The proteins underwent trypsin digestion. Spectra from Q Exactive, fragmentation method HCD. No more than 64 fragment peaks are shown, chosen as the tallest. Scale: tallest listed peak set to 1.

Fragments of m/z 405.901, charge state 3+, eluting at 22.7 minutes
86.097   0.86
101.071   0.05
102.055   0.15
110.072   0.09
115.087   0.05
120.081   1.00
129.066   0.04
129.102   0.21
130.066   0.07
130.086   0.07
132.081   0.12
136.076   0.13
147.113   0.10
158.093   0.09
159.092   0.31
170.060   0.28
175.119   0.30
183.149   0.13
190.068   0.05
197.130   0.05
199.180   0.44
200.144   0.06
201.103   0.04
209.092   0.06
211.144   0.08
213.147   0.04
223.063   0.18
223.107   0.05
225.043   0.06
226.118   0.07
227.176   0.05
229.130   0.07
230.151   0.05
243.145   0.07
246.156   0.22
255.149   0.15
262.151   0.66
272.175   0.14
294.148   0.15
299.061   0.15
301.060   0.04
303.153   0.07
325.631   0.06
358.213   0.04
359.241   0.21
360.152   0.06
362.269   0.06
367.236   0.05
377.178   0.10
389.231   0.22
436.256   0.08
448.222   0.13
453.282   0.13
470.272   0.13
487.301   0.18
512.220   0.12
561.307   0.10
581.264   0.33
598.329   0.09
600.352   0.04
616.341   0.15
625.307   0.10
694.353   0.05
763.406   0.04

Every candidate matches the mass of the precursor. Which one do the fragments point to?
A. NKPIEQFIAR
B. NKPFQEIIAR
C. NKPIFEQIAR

Answer: C
Totals of matched b and y ions: 6 for A, 4 for B and 9 for C.

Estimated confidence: confident, 99%
Fragment annotation: 86.097 -> Imm-L/I; 101.071 -> Imm-Q; 102.055 -> Imm-E; 120.081 -> Imm-F; 158.093 -> y1-NH3; 175.119 -> y1; 226.118 -> b2-NH3; 229.130 -> y2-NH3; 243.145 -> b2; 246.156 -> y2; 358.213 -> int PIF; 359.241 -> y3; 436.256 -> b4-NH3; 453.282 -> b4; 470.272 -> y4-NH3; 487.301 -> y4; 598.329 -> y5-H2O; 600.352 -> b5; 616.341 -> y5; 763.406 -> y6